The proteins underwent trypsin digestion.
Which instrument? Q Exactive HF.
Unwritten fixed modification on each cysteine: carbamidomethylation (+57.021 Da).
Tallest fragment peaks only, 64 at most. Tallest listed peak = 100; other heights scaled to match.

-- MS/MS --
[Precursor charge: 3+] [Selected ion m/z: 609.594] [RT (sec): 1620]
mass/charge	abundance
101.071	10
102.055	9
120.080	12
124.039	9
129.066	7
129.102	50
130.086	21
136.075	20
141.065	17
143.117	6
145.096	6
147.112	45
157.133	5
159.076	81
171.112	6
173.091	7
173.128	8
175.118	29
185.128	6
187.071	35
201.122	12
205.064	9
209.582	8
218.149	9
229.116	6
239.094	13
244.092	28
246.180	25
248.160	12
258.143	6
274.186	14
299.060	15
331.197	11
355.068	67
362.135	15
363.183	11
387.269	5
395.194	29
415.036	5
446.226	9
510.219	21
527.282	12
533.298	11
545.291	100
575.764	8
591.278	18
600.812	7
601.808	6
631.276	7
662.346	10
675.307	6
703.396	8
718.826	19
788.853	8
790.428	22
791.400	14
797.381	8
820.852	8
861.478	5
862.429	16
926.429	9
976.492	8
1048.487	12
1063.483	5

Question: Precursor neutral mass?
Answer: Multiplying (m/z − 1.00728) by 3 gives a neutral mass of 1825.760 Da.

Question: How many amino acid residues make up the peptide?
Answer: The peptide has 16 residues.

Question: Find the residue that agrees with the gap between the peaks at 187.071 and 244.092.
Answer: The distance between the peaks is 57.021, which fits the residue mass of glycine (G), 57.021.

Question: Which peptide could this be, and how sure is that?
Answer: {"DAGM(+15.99)SAQSHEYCVEVK": "99%"}

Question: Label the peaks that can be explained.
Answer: 101.071 imm. Q; 102.055 imm. E; 129.102 y1-H2O; 130.086 y1-NH3; 136.075 imm. Y; 147.112 y1; 159.076 a2; 187.071 b2; 244.092 b3; 246.180 y2; 575.764 y9++; 631.276 y10-NH3++; 675.307 y11++; 718.826 y12++; 788.853 y14-CH4SO++; 797.381 y6; 820.852 y14++; 926.429 y7; 1063.483 y8